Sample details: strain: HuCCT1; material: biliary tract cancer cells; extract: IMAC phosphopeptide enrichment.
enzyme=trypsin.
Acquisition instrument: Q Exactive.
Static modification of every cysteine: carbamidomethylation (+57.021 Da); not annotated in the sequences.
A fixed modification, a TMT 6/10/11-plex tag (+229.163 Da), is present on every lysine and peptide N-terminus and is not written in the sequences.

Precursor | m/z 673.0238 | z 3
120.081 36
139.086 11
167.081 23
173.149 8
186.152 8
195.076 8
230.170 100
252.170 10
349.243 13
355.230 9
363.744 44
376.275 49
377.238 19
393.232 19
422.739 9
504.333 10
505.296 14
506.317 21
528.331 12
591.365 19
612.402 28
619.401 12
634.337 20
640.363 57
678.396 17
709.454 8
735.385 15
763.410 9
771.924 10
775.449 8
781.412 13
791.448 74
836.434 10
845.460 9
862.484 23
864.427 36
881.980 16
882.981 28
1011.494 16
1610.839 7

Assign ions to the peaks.
376.275 y1; 363.744 y4²⁺; 377.238 b1; 505.296 b2; 634.337 b3; 735.385 b4; 864.427 b5; 1011.494 b6; 612.402 y3-NH3; 709.454 y4-NH3; 355.230 y4-NH3²⁺; 528.331 y7-H3PO4²⁺; 771.924 y11-H3PO4²⁺; 349.243 a1; 836.434 a5; 640.363 p-H3PO4³⁺; 120.081 immonium F; 230.170 whole tag

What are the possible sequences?
1. FQETEFLS[Phospho]PPRK - almost certain, 99%

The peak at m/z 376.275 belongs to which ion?
m/z: 376.275 | Ion: y1 | Description: the last residue (K), charge 1+

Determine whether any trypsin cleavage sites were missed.
No cut occurred after R11, so the count is 1.

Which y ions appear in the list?
y1 and y4.